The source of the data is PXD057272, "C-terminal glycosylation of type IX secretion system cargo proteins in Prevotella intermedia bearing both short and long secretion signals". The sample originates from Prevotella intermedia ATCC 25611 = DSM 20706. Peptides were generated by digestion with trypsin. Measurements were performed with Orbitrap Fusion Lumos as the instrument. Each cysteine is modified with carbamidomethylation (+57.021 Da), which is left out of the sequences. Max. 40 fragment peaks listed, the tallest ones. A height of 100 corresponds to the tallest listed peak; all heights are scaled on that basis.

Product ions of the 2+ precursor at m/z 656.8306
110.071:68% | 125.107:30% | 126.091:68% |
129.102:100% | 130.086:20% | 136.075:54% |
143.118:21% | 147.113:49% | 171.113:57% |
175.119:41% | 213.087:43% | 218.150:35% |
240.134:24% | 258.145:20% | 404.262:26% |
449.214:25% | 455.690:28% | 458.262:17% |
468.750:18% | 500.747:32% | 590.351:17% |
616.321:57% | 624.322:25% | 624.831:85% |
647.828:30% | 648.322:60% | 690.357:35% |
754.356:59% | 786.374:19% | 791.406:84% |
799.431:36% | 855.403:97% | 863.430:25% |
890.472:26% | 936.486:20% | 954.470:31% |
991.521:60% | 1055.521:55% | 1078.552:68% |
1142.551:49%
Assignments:
- y1, 175.119
- y6, 754.356
- y7, 855.403
- y8, 954.470
- y9, 1055.521
- y10, 1142.551
- b1, 171.113
- b2, 258.145
- b4, 458.262
- y6-CH4SO, 690.357
- y7-CH4SO, 791.406
- y8-CH4SO, 890.472
- y9-CH4SO, 991.521
- y10-CH4SO, 1078.552
- b2-H2O, 240.134
- a1, 143.118
- p-CH4SO^2, 624.831
- p-H2O^2, 647.828
- p-NH3^2, 648.322
Plausible peptides: {"[Acetyl]-KSTVTGVEM[Oxidation]FR": "90%"}
Formula: C56H93N15O19S
Calculated monoisotopic mass: 1311.6493 Da
Explained intensity: 54%
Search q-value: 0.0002
Neutral mass: 1311.647 Da